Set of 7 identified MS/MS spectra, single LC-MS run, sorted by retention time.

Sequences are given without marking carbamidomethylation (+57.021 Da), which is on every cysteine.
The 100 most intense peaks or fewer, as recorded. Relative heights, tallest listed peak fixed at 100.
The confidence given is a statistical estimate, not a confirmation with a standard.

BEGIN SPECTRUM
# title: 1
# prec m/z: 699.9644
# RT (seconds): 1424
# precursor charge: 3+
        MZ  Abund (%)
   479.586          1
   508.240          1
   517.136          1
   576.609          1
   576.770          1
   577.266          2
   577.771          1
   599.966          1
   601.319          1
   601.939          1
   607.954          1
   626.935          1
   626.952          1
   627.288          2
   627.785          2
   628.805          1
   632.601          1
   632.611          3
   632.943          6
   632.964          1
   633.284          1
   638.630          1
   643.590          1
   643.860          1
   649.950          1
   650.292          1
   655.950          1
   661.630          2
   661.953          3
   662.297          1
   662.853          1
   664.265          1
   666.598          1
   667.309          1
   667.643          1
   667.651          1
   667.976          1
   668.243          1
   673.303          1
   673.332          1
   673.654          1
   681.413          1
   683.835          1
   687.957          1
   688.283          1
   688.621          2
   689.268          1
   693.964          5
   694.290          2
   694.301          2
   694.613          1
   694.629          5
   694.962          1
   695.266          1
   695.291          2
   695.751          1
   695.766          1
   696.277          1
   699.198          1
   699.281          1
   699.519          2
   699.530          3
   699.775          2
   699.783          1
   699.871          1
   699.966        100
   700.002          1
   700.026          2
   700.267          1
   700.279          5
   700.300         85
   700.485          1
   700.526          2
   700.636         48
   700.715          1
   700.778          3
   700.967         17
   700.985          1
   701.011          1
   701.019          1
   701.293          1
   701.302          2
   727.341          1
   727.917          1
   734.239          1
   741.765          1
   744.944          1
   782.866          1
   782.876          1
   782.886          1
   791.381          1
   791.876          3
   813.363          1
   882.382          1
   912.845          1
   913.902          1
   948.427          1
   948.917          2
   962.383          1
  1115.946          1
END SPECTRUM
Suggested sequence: DSAY[+79.9663]QSITHY[+79.9663]RPVSASR
Reliability: fairly confident, 95%
Modified residues: phosphorylation on Y4 and phosphorylation on Y10 | Precursor error: -0.2 ppm | Protein: Emerin (EMD, P50402) | Stretches of unproven order: D1-S2, A3-Y4, Y10-R11, P12-S16
Fragment assignments:
ion	m/z
y8²⁺	508.24
b4	517.14
y9²⁺	576.77
y10²⁺	627.29
y10²⁺ iso1	627.79
y15³⁺	632.61
y15³⁺ iso1	632.94
parent-H3PO4³⁺	667.31
parent-H3PO4³⁺ iso1	667.64
parent-H3PO4³⁺ iso2	667.98
y11²⁺	683.84
parent-H2O³⁺	693.96
parent-H2O³⁺ iso1	694.30
parent³⁺	699.97
y12²⁺	727.34
b11²⁺	741.77
y13-NH3²⁺	782.87
y13²⁺	791.38
y15²⁺	948.43
b16²⁺	962.38

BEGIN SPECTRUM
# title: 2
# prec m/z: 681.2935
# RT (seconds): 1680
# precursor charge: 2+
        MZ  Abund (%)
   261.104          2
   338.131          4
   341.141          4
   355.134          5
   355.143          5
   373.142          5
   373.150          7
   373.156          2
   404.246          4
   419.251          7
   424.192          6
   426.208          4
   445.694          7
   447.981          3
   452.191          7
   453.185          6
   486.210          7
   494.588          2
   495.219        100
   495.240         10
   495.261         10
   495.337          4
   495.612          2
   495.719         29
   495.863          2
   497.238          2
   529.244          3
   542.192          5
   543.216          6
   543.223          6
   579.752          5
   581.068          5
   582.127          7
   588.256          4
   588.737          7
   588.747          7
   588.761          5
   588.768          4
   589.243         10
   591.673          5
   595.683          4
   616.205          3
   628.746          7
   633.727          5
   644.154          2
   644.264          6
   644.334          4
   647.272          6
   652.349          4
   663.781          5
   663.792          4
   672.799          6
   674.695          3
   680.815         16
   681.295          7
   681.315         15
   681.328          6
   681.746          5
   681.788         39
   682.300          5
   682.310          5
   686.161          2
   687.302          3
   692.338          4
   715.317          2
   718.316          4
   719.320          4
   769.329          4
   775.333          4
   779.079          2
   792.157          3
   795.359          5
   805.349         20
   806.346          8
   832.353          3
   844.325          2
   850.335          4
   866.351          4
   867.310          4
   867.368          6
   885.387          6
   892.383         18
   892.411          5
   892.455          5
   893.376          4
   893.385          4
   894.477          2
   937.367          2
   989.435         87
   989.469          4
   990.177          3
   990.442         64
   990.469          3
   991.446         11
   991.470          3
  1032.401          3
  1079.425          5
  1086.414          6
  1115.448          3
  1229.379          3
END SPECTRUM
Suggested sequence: EGWPSSAY[+79.9663]GVTK
Reliability: confident, 99%
Modified residues: phosphorylation on Y8 | Precursor error: +1.8 ppm | Protein: Carbonyl reductase [NADPH] 1 (CBR1, P16152) | Stretches of unproven order: E1-G2, G9-K12
Fragment assignments:
ion	m/z
b3-H2O	355.14
b3	373.15
y4	404.25
b4-H2O	452.19
y9-H2O²⁺	486.21
y9²⁺	495.22
y10-NH3²⁺	579.75
y10²⁺	588.26
y10²⁺ iso1	588.76
b6	644.26
y5	647.27
parent²⁺	681.30
b7	715.32
y6	718.32
y6 iso1	719.32
y7	805.35
y7 iso1	806.35
y8	892.38
y9	989.44
y9 iso1	990.44
y9 iso2	991.45

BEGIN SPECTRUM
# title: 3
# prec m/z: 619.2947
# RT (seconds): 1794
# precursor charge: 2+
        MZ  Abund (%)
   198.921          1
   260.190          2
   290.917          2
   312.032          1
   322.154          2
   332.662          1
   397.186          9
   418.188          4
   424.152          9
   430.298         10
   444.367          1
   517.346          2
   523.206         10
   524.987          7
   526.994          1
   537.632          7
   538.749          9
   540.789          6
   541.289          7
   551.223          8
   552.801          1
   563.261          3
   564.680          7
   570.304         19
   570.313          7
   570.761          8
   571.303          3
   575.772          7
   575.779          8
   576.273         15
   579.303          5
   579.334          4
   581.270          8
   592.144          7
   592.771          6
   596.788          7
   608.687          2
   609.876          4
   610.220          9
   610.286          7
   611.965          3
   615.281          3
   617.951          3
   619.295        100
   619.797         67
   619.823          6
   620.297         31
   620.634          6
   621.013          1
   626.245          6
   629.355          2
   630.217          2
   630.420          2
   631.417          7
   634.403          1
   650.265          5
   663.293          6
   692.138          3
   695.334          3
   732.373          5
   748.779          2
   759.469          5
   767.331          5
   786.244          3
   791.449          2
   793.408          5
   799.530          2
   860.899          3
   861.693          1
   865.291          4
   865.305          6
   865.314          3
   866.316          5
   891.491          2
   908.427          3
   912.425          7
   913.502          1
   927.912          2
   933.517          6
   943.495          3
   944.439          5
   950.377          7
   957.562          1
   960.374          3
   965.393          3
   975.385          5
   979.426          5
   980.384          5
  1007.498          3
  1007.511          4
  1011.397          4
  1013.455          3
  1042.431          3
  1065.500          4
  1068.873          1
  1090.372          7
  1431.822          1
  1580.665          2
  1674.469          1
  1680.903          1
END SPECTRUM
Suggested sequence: S[+79.9663]HSSESLGILK
Reliability: fairly confident, 95%
Modified residues: phosphorylation on S1 | Precursor error: -0.2 ppm | Protein: NGFI-A-binding protein 1 (NAB1, Q13506) | Stretches of unproven order: S1-H2, S6-L7, I9-K11
Fragment assignments:
ion	m/z
b8-H2O²⁺	424.15
y4	430.30
parent-H3PO4²⁺	570.30
parent-H2O²⁺	610.29
parent²⁺	619.30
parent²⁺ iso1	619.80
parent²⁺ iso2	620.30
y6	630.42
y7	759.47
b8-H3PO4	767.33
b8	865.31
b8 iso1	866.32
y9	933.52
b9-H2O	960.37

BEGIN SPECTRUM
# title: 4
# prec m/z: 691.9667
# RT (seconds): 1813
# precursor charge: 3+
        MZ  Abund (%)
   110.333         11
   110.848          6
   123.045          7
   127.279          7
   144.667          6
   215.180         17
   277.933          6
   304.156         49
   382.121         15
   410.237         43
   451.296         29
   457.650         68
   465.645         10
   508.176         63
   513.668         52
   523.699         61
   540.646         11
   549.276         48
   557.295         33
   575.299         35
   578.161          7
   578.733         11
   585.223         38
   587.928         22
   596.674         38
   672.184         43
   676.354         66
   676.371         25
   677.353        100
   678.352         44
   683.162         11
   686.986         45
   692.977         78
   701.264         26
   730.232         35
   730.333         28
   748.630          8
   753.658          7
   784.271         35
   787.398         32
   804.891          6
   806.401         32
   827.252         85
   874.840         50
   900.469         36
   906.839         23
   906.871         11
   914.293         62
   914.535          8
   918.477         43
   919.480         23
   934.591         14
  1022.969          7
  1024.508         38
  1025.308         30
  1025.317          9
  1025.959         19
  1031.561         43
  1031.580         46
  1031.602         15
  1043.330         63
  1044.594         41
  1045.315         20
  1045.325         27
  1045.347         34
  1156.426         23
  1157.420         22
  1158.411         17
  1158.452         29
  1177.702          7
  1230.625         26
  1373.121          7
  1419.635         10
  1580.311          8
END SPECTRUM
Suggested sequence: HCASQY[+79.9663]SELLETTETPK
Reliability: fairly confident, 90%
Modified residues: phosphorylation on Y6 | Precursor error: +1.0 ppm | Protein: Bromodomain-containing protein 8 (BRD8, Q9H0E9) | Stretches of unproven order: H1-Y6, L10-E11, T13-K17
Fragment assignments:
ion	m/z
b7²⁺	457.65
y5-H2O	557.30
y5	575.30
y6	676.35
y7-H2O	787.40
b6	827.25
y8-H2O	900.47
b15-H2O²⁺	906.87
b7	914.29
y8	918.48
y8 iso1	919.48
b8-H2O	1025.32
y9	1031.56
b8	1043.33
b9	1156.43
b9 iso1	1157.42
y11-NH3	1230.63

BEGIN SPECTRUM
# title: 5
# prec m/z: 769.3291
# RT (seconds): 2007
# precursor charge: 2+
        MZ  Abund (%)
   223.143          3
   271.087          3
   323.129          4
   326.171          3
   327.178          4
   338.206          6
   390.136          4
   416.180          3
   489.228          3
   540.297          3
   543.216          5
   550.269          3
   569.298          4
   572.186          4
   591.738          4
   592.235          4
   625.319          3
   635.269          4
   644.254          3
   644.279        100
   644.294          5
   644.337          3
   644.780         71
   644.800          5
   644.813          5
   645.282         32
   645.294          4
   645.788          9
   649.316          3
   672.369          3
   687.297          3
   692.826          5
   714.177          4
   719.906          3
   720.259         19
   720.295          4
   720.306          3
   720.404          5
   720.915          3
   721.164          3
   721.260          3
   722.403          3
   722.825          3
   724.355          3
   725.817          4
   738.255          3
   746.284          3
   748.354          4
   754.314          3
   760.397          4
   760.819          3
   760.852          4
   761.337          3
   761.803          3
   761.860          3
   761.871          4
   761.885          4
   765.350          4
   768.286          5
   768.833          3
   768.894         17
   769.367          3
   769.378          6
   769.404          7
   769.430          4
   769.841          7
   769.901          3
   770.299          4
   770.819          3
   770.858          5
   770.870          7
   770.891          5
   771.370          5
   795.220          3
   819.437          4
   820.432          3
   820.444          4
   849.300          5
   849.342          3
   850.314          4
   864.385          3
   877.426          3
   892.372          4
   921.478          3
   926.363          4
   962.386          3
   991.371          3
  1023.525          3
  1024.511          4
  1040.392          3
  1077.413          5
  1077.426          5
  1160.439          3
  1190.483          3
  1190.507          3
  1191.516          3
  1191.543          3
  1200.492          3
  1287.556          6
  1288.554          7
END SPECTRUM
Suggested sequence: SYPLDLEGGSEY[+79.9663]K
Reliability: confident, 99%
Modified residues: phosphorylation on Y12 | Precursor error: +3.3 ppm | Protein: tRNA (cytidine(32)/guanosine(34)-2'-O)-methyltransferase (FTSJ1, Q9UET6) | Stretches of unproven order: G8-E11, Y12-K13
Fragment assignments:
ion	m/z
internal PLD	326.17
y2	390.14
internal PLDLEG	625.32
y11-H2O²⁺	635.27
y11²⁺	644.28
y11²⁺ iso1	644.78
y11²⁺ iso2	645.28
y11²⁺ iso3	645.79
y6	720.26
y12²⁺	725.82
parent-NH3²⁺	760.82
y7	849.30
y8	962.39
y9	1077.41
y10	1190.51
y10 iso1	1191.52
y11	1287.56
y11 iso1	1288.55

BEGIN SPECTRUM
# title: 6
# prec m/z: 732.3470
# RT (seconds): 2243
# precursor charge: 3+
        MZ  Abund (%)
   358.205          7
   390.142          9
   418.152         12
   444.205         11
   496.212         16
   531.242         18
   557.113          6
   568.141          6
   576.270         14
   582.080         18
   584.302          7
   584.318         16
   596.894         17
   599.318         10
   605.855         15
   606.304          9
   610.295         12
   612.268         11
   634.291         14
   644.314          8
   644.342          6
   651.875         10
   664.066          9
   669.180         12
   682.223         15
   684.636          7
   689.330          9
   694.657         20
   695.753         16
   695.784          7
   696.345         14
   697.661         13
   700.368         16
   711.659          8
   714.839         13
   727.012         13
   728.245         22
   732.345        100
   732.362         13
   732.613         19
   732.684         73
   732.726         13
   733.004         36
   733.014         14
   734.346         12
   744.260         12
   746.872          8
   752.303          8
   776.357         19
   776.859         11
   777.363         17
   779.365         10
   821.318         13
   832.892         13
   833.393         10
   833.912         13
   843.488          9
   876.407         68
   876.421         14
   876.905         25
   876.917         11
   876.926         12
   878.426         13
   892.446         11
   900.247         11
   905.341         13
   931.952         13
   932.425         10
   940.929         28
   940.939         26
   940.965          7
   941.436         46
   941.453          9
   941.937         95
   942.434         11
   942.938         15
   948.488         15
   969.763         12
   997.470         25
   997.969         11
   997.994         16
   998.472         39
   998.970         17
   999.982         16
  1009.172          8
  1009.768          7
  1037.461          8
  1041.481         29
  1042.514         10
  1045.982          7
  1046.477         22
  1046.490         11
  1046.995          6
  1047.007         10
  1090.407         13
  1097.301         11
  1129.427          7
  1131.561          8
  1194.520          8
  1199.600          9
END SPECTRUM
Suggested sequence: NSLESISSIDRELS[+79.9663]PEGPGK
Reliability: fairly confident, 90%
Modified residues: phosphorylation on S14 | Precursor error: +1.7 ppm | Protein: Protein scribble homolog (SCRIB, Q14160) | Stretches of unproven order: N1-S2, I9-D10, R11-S14, P15-E16, G17-K20
Fragment assignments:
ion	m/z
y4	358.21
b4	444.21
b5	531.24
y6	584.30
b6	644.31
y12²⁺	689.33
parent³⁺	732.35
parent³⁺ iso1	732.68
parent³⁺ iso2	733.01
y14²⁺	776.36
y14²⁺ iso1	776.86
y14²⁺ iso2	777.36
y15²⁺	832.89
y15²⁺ iso1	833.39
y16²⁺	876.42
y16²⁺ iso1	876.92
y16²⁺ iso1	876.93
y17-NH3²⁺	932.43
y17²⁺	940.94
y17²⁺ iso1	941.44
y17²⁺ iso2	941.94
y17²⁺ iso3	942.43
y18-H3PO4²⁺	948.49
y18²⁺	997.47
y18²⁺ iso1	997.97
b10	1046.49

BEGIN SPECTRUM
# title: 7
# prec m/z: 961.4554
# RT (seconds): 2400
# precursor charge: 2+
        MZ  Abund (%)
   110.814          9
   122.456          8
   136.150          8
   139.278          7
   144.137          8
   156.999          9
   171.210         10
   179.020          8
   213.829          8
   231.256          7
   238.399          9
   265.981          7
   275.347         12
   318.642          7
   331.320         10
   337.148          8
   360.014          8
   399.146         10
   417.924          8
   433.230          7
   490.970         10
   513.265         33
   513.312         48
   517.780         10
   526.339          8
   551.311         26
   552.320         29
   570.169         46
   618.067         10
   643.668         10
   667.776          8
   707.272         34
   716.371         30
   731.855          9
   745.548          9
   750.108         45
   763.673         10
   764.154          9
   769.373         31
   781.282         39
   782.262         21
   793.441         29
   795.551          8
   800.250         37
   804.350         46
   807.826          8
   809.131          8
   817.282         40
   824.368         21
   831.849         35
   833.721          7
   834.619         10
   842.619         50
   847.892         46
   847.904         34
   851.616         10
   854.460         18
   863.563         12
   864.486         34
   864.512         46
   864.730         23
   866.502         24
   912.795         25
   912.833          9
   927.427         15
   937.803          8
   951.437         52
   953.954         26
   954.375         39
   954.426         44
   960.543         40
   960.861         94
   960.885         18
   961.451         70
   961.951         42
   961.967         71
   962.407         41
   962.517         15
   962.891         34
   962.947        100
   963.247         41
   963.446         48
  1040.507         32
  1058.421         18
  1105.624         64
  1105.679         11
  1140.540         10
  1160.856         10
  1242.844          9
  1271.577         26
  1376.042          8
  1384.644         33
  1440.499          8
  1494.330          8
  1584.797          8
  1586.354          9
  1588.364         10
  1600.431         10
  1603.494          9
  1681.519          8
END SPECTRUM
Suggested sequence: ETY[+79.9663]NTQQLALEQLYK
Reliability: fairly confident, 90%
Modified residues: phosphorylation on Y3 | Precursor error: +4.8 ppm | Protein: Intersectin-2 (ITSN2, Q9NZM3) | Stretches of unproven order: E1-Q6, Q7-L8, L10-E11, Q12-K15
Fragment assignments:
ion	m/z
y4	551.31
b4-H2O	570.17
y12-NH3²⁺	716.37
y6	793.44
b6-NH3	800.25
b6	817.28
y7	864.49
parent²⁺	961.45
parent²⁺ iso1	961.95
b8	1058.42
y9	1105.62

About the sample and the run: Sample origin: Homo sapiens. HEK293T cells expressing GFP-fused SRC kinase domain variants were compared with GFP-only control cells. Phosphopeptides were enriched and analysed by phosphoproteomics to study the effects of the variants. Conditions of this sample: strain: HEK293T; material: cell lysate; extract: TiO2 phosphopeptide enrichment. enzyme=trypsin.